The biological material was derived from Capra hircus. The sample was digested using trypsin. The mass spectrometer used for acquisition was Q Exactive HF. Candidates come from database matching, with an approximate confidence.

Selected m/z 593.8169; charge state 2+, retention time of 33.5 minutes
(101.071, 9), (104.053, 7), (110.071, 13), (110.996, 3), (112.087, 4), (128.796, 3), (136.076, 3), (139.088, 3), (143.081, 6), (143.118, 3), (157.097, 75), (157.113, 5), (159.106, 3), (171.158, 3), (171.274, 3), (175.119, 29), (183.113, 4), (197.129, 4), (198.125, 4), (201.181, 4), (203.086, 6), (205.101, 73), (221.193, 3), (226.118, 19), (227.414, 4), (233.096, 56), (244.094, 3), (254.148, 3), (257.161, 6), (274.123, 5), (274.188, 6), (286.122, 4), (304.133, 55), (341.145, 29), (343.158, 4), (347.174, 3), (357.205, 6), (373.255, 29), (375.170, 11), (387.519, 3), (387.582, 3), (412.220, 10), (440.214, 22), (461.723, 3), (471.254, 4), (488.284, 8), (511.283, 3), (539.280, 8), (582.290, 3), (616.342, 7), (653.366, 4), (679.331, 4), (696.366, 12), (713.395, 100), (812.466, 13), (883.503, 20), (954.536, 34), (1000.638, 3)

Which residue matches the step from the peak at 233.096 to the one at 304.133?
Difference 71.037, in line with alanine (A) (residue mass 71.037).

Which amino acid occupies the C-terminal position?
Arginine (R)

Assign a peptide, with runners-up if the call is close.
TMAAVPQDVVR - high

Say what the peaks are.
* 101.071 = imm Q
* 104.053 = imm M
* 112.087 = imm R-NH3
* 143.081 = int(AA)
* 175.119 = y1
* 197.129 = int(VP)
* 198.125 = int(PQ-CO)
* 203.086 = int(MA)
* 205.101 = a2
* 226.118 = int(PQ)
* 233.096 = b2
* 244.094 = int(QD)
* 257.161 = y2-NH3
* 274.123 = int(MAA)
* 274.188 = y2
* 286.122 = b3-H2O
* 304.133 = b3
* 341.145 = int(PQD)
* 347.174 = a4
* 357.205 = y6²⁺
* 373.255 = y3
* 375.170 = b4
* 440.214 = int(VPQD)
* 471.254 = y4-NH3
* 488.284 = y4
* 539.280 = int(PQDVV)
* 616.342 = y5
* 696.366 = y6-NH3
* 713.395 = y6
* 812.466 = y7
* 883.503 = y8
* 954.536 = y9